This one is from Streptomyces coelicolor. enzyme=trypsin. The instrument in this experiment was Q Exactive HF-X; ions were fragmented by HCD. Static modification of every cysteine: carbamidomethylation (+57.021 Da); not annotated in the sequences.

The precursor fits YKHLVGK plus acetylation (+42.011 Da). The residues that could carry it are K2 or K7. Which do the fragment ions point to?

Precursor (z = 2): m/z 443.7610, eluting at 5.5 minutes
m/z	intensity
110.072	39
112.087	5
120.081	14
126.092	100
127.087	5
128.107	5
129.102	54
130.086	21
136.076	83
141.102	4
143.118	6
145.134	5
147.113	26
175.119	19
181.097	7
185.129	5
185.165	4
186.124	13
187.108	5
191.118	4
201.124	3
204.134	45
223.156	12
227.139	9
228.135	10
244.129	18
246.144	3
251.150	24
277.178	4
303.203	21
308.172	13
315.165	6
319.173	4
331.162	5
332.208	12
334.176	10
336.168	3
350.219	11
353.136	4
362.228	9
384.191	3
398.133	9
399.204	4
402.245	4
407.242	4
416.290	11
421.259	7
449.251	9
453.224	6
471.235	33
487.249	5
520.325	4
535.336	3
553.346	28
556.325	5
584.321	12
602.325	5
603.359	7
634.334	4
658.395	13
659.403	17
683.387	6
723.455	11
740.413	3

K2 bears the modification, and the peptide is YK[Acetyl]HLVGK. Supporting ion data: y2 at 204.134, b3 at 471.235 and y5 at 553.346. Fit: K2, not K7.

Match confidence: firm, 99%
Labelled peaks: 110.072 -> H immonium | 126.092 -> K(ac)-NH3 immonium | 129.102 -> y1-H2O | 130.086 -> y1-NH3 | 136.076 -> Y immonium | 143.118 -> K(ac) immonium | 147.113 -> y1 | 186.124 -> y2-H2O | 187.108 -> y2-NH3 | 204.134 -> y2 | 223.156 -> int HL-CO | 251.150 -> int HL | 277.178 -> y5 2+ | 303.203 -> y3 | 308.172 -> int K[Acetyl]H | 334.176 -> b2 | 350.219 -> int HLV | 362.228 -> y6 2+ | 407.242 -> int HLVG | 416.290 -> y4 | 421.259 -> int K[Acetyl]HL | 453.224 -> b3-H2O | 471.235 -> b3 | 520.325 -> int K[Acetyl]HLV | 553.346 -> y5 | 556.325 -> a4 | 584.321 -> b4 | 683.387 -> b5 | 723.455 -> y6 | 740.413 -> b6